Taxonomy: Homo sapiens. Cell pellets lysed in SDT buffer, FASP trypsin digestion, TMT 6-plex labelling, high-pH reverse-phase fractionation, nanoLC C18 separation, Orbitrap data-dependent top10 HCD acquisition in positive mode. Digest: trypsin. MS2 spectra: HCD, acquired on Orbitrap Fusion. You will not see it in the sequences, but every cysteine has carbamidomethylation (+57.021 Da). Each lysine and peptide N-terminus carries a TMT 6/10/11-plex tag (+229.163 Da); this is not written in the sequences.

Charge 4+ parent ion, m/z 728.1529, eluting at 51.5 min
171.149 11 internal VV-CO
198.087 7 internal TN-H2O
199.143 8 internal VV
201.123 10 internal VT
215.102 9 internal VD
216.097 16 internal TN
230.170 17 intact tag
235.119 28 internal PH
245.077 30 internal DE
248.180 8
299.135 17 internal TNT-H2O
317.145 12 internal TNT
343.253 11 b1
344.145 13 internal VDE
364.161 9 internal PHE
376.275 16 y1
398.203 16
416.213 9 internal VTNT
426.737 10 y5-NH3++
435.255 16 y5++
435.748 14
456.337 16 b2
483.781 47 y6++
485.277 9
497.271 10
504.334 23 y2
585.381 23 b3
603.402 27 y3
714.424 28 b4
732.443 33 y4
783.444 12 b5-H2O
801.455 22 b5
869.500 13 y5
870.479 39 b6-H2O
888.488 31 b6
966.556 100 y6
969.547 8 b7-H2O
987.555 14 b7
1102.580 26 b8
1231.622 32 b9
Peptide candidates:
1. LIEESSVDEVVVTNTVPHEVQK: high, 99%
Calculated monoisotopic mass: 2908.5799 Da
Precursor mass error: +0.9 ppm
Bond coverage: 15 of 21
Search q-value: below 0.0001
Protein's organism: Homo sapiens
Neutral mass: 2908.582 Da